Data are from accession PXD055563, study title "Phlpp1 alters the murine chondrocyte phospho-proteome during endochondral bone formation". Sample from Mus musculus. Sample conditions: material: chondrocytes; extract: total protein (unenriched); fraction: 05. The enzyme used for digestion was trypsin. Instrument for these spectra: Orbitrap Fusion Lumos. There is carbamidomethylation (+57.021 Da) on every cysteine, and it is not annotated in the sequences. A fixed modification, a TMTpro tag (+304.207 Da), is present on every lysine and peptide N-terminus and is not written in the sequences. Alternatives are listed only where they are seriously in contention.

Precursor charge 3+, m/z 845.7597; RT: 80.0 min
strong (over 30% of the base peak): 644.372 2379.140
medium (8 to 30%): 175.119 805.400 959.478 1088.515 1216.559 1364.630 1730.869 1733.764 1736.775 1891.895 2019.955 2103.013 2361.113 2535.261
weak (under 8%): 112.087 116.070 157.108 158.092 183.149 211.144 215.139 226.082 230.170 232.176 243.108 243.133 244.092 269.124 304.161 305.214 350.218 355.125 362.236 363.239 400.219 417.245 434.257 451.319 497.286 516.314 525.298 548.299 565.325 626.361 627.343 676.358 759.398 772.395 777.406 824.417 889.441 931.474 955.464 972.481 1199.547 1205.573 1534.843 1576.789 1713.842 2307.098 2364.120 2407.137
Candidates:
1. ENQEPLRFEEAEDQVLER (0.99)
Molecular formula: C102[13C]7H172N28[15N]2O39
Precursor mass error: -0.0 ppm
Bond coverage: 14 of 17
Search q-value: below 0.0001
From protein: Nestin (Nes, Q6P5H2)
Organism: Mus musculus
Precursor neutral mass: 2534.257 Da
Fragment annotation: immonium R-NH3 (112.09), y1-H2O (157.11), y1-NH3 (158.09), y1 (175.12), internal PL-CO (183.15), internal PL (211.14), internal LE-CO (215.14), internal NQ (243.11), internal LE (243.13), internal DQ (244.09), y2 (304.16), cleaved tag (305.21), y3-NH3 (400.22), y3 (417.25), b1 (434.26), y4 (516.31), b2 (548.30), y5-H2O (626.36), y5-NH3 (627.34), y5 (644.37), b3 (676.36), y6 (759.40), internal PLRFEE (772.40), a4 (777.41), b4 (805.40), b11++ (824.42), y8 (959.48), y9 (1088.52), y10-H2O (1199.55), y11 (1364.63), b10 (1576.79), y14-NH3 (1713.84), y14 (1730.87), b13 (1891.90), b14 (2019.96), parent (2535.26)